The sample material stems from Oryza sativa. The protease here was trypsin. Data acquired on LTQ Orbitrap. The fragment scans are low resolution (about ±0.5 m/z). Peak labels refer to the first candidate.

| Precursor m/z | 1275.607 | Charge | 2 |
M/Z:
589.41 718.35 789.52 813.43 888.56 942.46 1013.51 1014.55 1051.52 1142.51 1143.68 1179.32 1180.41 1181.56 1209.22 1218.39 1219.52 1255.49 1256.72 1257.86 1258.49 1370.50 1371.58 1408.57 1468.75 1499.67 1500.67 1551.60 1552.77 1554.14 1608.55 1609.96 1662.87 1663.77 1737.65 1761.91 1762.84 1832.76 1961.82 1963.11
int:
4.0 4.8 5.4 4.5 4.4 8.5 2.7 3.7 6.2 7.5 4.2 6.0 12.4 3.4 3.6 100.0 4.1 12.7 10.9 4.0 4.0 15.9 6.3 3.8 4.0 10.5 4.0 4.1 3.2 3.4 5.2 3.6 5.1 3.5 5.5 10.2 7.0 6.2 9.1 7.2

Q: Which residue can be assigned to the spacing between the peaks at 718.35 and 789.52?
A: Subtraction gives 71.17, which matches the residue mass of alanine (A) (71.04).

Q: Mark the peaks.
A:
- 589.41: y5
- 718.35: y6
- 789.52: y7
- 888.56: y8
- 1051.52: y9
- 1180.41: y10
- 1408.57: y12
- 1608.55: y14
- 1737.65: y15
- 1218.39: y21^2
- 813.43: b7
- 942.46: b8
- 1013.51: b9
- 1142.51: b10
- 1255.49: b11
- 1370.50: b12
- 1499.67: b13
- 1662.87: b14
- 1761.91: b15
- 1832.76: b16
- 1961.82: b17
- 1209.22: y21-H2O^2
- 1143.68: b10+i
- 1181.56: y10+i
- 1371.58: b12+i
- 1500.67: b13+i
- 1663.77: b14+i
- 1762.84: b15+i

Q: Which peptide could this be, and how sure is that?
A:
  DGLRELEEAEIDEYVAEIEAEK, very high